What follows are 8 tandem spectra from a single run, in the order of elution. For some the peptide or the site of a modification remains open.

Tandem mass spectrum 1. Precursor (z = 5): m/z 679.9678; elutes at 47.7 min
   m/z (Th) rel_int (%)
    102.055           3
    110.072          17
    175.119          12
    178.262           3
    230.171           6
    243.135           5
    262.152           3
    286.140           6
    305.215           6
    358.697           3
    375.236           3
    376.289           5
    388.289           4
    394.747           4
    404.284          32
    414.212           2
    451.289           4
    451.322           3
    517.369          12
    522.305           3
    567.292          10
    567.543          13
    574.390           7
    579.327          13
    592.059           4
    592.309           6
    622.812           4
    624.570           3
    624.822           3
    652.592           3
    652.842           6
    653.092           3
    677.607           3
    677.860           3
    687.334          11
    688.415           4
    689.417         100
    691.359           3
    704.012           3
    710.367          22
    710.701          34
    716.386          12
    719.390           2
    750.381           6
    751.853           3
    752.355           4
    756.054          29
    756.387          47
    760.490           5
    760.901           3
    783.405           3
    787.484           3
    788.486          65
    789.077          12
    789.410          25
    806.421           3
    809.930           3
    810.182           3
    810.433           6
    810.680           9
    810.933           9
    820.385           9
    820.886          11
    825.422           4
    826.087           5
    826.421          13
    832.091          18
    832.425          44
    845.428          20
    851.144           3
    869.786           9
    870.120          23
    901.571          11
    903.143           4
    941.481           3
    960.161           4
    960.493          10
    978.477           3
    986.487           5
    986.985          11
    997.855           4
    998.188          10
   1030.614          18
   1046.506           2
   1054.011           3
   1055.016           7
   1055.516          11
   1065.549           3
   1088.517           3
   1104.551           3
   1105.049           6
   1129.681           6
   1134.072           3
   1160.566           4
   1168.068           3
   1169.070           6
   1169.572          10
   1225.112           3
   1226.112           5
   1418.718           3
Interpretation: [+304.2071]-VLGDVIEVHGK[+304.2071]HEERQDEHGFISR at M+1 (confidence 99%)
Modifications: a TMTpro tag on the N-terminus and a TMTpro tag on K11 | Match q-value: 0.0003 | Observed mass: 3394.803 Da (M+1 peak)
Assigned peaks: y1 at 175.119, y2 at 262.152, y3 at 375.236, y4 at 522.305, y5 at 579.327, y6 at 716.386, y6 2+ at 358.697, y7 at 845.428, y9 at 1088.517, y10 2+ at 622.812, y11 2+ at 687.334, y12 2+ at 751.853, y13 2+ at 820.385, y14 3+ at 691.359, y15 3+ at 710.367, y16 3+ at 756.054, y17 3+ at 789.077, y18 3+ at 832.091, y19 3+ at 869.786, y22 3+ at 960.161, y23 3+ at 997.855, b1 at 404.284, b2 at 517.369, b3 at 574.390, b4 at 689.417, b5 at 788.486, b6 at 901.571, b7 at 1030.614, b8 at 1129.681, y7-H2O 2+ at 414.212, a1 at 376.289, a5 at 760.490, IE internal at 243.135, LGD internal at 286.140, Imm-E at 102.055, Imm-H at 110.072, whole tag at 305.215, y15 3+ M+1 at 710.701, y12 2+ M+1 at 752.355, y16 3+ M+1 at 756.387, y17 3+ M+1 at 789.410, y13 2+ M+1 at 820.886, y18 3+ M+1 at 832.425, y19 3+ M+1 at 870.120, y22 3+ M+1 at 960.493, y23 3+ M+1 at 998.188

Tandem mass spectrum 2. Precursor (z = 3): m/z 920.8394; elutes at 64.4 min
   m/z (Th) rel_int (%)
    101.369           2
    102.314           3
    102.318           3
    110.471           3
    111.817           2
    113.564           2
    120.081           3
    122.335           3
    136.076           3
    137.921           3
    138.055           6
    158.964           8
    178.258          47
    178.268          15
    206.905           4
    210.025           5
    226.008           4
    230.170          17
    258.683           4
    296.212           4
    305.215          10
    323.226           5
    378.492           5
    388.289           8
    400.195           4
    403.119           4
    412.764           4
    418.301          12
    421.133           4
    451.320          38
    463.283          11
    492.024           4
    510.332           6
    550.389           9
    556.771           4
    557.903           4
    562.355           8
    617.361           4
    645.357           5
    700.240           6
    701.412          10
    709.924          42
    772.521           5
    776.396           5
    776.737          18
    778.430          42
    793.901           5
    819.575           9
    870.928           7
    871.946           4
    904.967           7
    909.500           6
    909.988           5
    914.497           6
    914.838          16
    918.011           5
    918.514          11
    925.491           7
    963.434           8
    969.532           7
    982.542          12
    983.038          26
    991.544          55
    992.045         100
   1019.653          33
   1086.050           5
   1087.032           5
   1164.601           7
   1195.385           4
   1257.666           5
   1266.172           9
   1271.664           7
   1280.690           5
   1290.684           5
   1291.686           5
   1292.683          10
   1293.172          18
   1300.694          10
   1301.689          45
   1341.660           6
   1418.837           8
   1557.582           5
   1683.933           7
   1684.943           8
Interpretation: [+304.2071]-GTVTDFPGFDGRADAEVLRK[+304.2071] at M+1 (confidence 90%)
Modifications: a TMTpro tag on the N-terminus and a TMTpro tag on K20 | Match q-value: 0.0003 | Observed mass: 2759.496 Da (M+1 peak)
Assigned peaks: y1 at 451.320, y4 at 819.575, y6 at 1019.653, y6 2+ at 510.332, y10 at 1418.837, y10 2+ at 709.924, y14 2+ at 918.011, y15 2+ at 991.544, b2 at 463.283, b3 at 562.355, b5 at 778.430, b6 at 925.491, b10 at 1341.660, b14 2+ at 870.928, y10-NH3 2+ at 701.412, y14-NH3 2+ at 909.500, y15-H2O 2+ at 982.542, y15-NH3 2+ at 983.038, precursor-H2O 3+ at 914.497, precursor-NH3 3+ at 914.838, DGRA internal at 400.195, Imm-F at 120.081, whole tag at 305.215, y14 2+ M+1 at 918.514, y15 2+ M+1 at 992.045

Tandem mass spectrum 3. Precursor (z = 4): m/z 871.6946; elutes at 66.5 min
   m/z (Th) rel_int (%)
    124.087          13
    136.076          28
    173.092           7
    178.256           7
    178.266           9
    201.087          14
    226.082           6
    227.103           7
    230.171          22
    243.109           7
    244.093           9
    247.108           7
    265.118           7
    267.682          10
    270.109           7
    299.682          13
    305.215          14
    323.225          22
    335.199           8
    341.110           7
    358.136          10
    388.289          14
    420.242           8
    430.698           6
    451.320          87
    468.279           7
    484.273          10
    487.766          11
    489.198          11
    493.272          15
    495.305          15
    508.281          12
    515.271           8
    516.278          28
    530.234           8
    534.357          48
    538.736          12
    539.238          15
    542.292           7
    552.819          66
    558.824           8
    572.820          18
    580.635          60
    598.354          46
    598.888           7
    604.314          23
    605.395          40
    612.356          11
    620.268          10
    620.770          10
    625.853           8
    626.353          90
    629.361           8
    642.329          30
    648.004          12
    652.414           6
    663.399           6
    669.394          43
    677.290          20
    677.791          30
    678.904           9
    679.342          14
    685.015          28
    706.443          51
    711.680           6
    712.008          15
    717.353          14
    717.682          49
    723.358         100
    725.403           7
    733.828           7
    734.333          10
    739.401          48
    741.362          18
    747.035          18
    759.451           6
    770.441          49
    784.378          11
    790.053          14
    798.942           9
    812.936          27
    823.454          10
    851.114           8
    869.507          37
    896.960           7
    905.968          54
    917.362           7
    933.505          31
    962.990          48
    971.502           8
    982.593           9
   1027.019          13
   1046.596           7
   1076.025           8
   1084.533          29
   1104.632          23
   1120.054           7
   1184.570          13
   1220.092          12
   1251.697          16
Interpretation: [+304.2071]-DMHGDSEYNIMFGPDIC[+57.0215]GPGTK[+304.2071]K[+304.2071] at M+2 (confidence 80%)
Observed mass: 3482.749 Da (M+2 peak)
Assigned peaks: y1 at 451.320, b1 at 420.242, b5 2+ at 430.698, b7 2+ at 538.736, b8 2+ at 620.268, b9 2+ at 677.290, b10 2+ at 733.828, y7-H2O 2+ at 669.394, Imm-Y at 136.076, whole tag at 305.215, b7 2+ M+1 at 539.238, b8 2+ M+1 at 620.770, b9 2+ M+1 at 677.791, b10 2+ M+1 at 734.333

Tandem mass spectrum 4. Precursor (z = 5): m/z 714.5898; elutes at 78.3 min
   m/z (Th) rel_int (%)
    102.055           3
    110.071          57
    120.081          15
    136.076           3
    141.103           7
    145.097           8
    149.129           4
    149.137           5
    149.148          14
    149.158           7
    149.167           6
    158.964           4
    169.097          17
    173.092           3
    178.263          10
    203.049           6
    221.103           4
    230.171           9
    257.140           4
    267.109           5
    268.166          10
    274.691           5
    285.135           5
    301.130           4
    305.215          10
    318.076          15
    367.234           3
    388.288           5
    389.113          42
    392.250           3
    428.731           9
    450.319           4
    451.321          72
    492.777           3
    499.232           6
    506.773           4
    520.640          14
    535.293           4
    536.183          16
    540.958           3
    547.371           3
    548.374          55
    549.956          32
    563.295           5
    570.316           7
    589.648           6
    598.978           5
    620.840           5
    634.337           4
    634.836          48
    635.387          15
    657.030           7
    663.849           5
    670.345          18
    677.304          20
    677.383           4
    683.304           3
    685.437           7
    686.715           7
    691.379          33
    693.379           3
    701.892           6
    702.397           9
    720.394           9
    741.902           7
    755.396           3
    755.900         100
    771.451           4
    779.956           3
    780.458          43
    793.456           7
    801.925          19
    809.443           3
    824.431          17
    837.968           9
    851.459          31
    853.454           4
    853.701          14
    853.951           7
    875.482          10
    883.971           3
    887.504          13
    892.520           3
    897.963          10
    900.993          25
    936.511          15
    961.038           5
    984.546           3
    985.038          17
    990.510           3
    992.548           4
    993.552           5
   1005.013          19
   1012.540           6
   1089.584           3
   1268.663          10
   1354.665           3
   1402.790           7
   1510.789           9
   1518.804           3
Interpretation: [+304.2071]-VREFTMAEIEHFVDPTEK[+304.2071]DHPK[+304.2071] at M+1 (confidence 99%)
Modifications: a TMTpro tag on the N-terminus, a TMTpro tag on K18 and a TMTpro tag on K22 | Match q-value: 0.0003 | Observed mass: 3567.913 Da (M+1 peak)
Assigned peaks: y1 at 451.321, y2 at 548.374, y2 2+ at 274.691, y3 at 685.437, y8 2+ at 780.458, y8 3+ at 520.640, y9 2+ at 837.968, y10 2+ at 887.504, y11 2+ at 961.038, y12 3+ at 686.715, b7 2+ at 570.316, b8 at 1268.663, b8 2+ at 634.836, b9 2+ at 691.379, b10 at 1510.789, b10 2+ at 755.900, b11 2+ at 824.431, b11 3+ at 549.956, b12 2+ at 897.963, b12 3+ at 598.978, b14 2+ at 1005.013, b14 3+ at 670.345, y8-H2O 2+ at 771.451, HF-CO internal at 257.140, EH internal at 267.109, HF internal at 285.135, HFVD internal at 499.232, EK[+304.2071]D internal at 677.383, PTEK[+304.2071]D internal at 875.482, PTEK[+304.2071]DH internal at 1012.540, Imm-E at 102.055, Imm-H at 110.071, Imm-F at 120.081, whole tag at 305.215

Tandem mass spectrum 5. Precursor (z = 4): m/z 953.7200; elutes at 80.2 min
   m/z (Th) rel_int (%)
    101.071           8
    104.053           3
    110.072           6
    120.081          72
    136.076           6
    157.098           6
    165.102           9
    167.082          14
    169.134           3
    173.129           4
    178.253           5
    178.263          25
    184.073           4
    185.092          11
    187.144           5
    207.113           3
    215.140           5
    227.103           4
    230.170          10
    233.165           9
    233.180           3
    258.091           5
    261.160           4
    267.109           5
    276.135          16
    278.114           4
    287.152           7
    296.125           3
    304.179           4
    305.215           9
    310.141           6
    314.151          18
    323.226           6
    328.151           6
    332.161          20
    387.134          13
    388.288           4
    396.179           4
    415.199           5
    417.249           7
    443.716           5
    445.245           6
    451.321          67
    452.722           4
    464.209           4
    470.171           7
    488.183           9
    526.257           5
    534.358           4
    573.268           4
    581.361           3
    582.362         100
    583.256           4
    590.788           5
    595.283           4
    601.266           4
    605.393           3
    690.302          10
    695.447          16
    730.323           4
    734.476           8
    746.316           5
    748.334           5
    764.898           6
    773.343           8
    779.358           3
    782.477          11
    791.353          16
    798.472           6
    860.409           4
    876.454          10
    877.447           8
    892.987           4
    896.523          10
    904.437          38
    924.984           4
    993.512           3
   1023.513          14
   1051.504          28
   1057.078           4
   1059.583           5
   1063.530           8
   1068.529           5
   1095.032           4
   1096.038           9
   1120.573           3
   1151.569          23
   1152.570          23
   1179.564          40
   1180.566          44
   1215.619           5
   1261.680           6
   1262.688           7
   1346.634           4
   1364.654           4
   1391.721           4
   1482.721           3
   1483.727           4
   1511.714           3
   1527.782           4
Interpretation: FRC[+57.0215]PETLFQPSFIGM[+15.9949]ESAGIHETTYNSIMK[+304.2071] (confidence 95%)
Modifications: carbamidomethylation on C3, oxidation on M15 and a TMTpro tag on K30 | Precursor mass error: +3.4 ppm | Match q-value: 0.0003 | Observed mass: 3810.851 Da
Assigned peaks: y1 at 451.321, y2 at 582.362, y3 at 695.447, y4 at 782.477, y5 at 896.523, y6 at 1059.583, y8 at 1261.680, y10 at 1527.782, y17 2+ at 1095.032, y18 2+ at 1151.569, b2 at 304.179, b3 at 464.209, b5 at 690.302, b6 at 791.353, b6 2+ at 396.179, b7 at 904.437, b7 2+ at 452.722, b8 at 1051.504, b8 2+ at 526.257, b9 at 1179.564, y13-NH3 2+ at 876.454, b2-NH3 at 287.152, b6-H2O at 773.343, b7-H2O 2+ at 443.716, b11-NH3 at 1346.634, a8 at 1023.513, PS-CO internal at 157.098, PS-H2O internal at 167.082, PS internal at 185.092, TL-CO internal at 187.144, TL internal at 215.140, PE internal at 227.103, LF-CO internal at 233.165, C[+57.0215]P internal at 258.091, LF internal at 261.160, HE internal at 267.109, FQ internal at 276.135, YN internal at 278.114, PET-H2O internal at 310.141, PSF-H2O internal at 314.151, PET internal at 328.151, PSF internal at 332.161, C[+57.0215]PE internal at 387.134, PSFI internal at 445.245, C[+57.0215]PET internal at 488.183, Imm-Q at 101.071, Imm-M at 104.053, Imm-H at 110.072, Imm-F at 120.081, Imm-Y at 136.076, whole tag at 305.215, b9 M+1 at 1180.566, y8 M+1 at 1262.688

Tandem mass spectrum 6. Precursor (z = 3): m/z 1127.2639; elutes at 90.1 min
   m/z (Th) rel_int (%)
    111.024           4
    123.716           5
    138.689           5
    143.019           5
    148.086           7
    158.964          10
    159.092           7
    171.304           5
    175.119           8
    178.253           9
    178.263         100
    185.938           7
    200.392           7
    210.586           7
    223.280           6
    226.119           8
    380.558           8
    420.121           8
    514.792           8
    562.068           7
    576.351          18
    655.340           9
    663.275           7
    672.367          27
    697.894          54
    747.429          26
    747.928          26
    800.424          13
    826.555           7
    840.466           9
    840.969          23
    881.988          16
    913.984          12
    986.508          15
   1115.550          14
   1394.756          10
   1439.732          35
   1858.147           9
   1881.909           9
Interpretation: [+304.2071]-EK[+304.2071]LGDQDVWM[+15.9949]LPQVEWQPGETLR at M+1 (confidence 95%)
Modifications: a TMTpro tag on the N-terminus, a TMTpro tag on K2 and oxidation on M10 | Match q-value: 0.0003 | Observed mass: 3378.770 Da (M+1 peak)
Assigned peaks: y1 at 175.119, y6 at 672.367, y7 at 800.424, y8 at 986.508, y9 at 1115.550, y12 at 1439.732, b5 2+ at 576.351, b7 2+ at 697.894, b8 2+ at 747.429, b9 2+ at 840.466, b10 2+ at 913.984, y6-NH3 at 655.340, PQ internal at 226.119, Imm-W at 159.092, b8 2+ M+1 at 747.928, b9 2+ M+1 at 840.969

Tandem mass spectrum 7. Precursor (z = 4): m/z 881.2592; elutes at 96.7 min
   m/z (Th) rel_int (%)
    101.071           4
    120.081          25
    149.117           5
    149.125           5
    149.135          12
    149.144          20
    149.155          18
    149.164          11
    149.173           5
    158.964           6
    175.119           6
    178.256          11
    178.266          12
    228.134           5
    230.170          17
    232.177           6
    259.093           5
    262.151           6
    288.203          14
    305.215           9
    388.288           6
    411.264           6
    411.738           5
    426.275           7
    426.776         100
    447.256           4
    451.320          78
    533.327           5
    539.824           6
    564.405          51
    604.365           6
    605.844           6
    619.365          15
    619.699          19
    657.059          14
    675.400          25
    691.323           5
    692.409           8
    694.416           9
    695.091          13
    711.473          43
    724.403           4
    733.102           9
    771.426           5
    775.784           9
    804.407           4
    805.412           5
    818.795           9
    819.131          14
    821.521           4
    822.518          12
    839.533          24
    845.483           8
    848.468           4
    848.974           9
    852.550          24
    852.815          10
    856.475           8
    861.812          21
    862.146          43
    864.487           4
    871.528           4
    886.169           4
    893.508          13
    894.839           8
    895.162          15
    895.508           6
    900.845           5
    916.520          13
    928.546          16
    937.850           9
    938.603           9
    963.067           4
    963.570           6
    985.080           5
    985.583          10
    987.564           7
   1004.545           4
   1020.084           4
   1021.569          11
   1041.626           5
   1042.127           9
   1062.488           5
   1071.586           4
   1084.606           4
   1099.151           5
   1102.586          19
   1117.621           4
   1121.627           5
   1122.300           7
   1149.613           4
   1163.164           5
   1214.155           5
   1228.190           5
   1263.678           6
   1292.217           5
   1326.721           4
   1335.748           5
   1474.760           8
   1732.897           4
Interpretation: [+304.2071]-K[+304.2071]DPEMVK[+304.2071]DIINEEEVQFLK[+304.2071] at M+1 (confidence 95%)
Modifications: a TMTpro tag on the N-terminus, a TMTpro tag on K1, a TMTpro tag on K7 and a TMTpro tag on K19 | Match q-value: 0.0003 | Observed mass: 3521.008 Da (M+1 peak)
Assigned peaks: y1 at 451.320, y2 at 564.405, y3 at 711.473, y4 at 839.533, y5 at 938.603, b2 at 852.550, b2 2+ at 426.776, b4 2+ at 539.824, b8 2+ at 928.546, b8 3+ at 619.365, b9 2+ at 985.080, b9 3+ at 657.059, b10 2+ at 1041.626, b12 2+ at 1163.164, b12 3+ at 775.784, b13 3+ at 818.795, b14 2+ at 1292.217, b14 3+ at 861.812, b15 3+ at 894.839, y4-H2O at 821.521, y17-NH3 2+ at 1326.721, IN internal at 228.134, EE internal at 259.093, PEMVK[+304.2071]D internal at 1004.545, Imm-Q at 101.071, Imm-F at 120.081, whole tag at 305.215, b8 3+ M+1 at 619.699, b13 3+ M+1 at 819.131, y4-H2O M+1 at 822.518, b14 3+ M+1 at 862.146, b9 2+ M+1 at 985.583, b10 2+ M+1 at 1042.127

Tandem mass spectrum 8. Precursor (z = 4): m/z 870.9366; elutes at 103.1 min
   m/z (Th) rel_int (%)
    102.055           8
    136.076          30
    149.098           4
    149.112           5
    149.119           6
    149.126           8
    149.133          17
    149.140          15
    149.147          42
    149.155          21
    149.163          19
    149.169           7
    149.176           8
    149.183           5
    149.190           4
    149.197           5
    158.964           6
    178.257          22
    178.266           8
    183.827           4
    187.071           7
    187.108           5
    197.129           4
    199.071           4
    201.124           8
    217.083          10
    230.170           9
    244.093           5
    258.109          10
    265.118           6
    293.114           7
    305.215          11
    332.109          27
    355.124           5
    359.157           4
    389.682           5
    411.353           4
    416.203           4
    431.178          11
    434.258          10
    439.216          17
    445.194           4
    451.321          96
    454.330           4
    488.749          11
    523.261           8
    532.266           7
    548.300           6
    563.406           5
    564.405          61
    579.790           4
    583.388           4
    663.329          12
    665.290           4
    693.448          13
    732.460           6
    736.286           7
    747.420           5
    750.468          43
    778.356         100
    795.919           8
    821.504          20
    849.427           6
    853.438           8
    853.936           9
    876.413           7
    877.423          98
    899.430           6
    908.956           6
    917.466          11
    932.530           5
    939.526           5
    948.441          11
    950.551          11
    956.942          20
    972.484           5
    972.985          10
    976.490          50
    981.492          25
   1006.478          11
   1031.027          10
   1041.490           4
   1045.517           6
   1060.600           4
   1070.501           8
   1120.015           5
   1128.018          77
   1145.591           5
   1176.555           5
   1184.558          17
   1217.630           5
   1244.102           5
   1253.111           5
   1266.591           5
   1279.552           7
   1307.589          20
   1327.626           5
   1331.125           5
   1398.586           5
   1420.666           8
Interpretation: [+304.2071]-ENDDVVSEDLVQQDVQDLYEAGELK[+304.2071], carrying a sodium ion in place of a proton (+21.982 Da) at an undetermined site (confidence 90%)
Observed mass: 3479.717 Da
Assigned peaks: y1 at 451.321, y2 at 564.405, y3 at 693.448, y4 at 750.468, y5 at 821.504, y6 at 950.551, y12 2+ at 853.438, y13 2+ at 917.466, y14 2+ at 981.492, y15 2+ at 1031.027, y19 2+ at 1253.111, b1 at 434.258, b2 at 548.300, b3 at 663.329, b4 at 778.356, b5 at 877.423, b6 at 976.490, b9 at 1307.589, b10 at 1420.666, y4-H2O at 732.460, y6-H2O at 932.530, y13-NH3 2+ at 908.956, y14-H2O 2+ at 972.484, y14-NH3 2+ at 972.985, b7-H2O at 1045.517, a5 at 849.427, GE internal at 187.071, VS internal at 187.108, SE-H2O internal at 199.071, SE internal at 217.083, QD internal at 244.093, EAG internal at 258.109, YE-CO internal at 265.118, YE internal at 293.114, SED internal at 332.109, VSED internal at 431.178, SEDL internal at 445.194, Imm-E at 102.055, Imm-Y at 136.076, whole tag at 305.215, y12 2+ M+1 at 853.936

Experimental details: The sample material stems from Mus musculus. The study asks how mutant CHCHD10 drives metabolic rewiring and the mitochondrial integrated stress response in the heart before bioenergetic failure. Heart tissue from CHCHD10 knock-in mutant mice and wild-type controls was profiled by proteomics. Enzymatic digestion was performed using trypsin. Acquired on Orbitrap Fusion Lumos with HCD.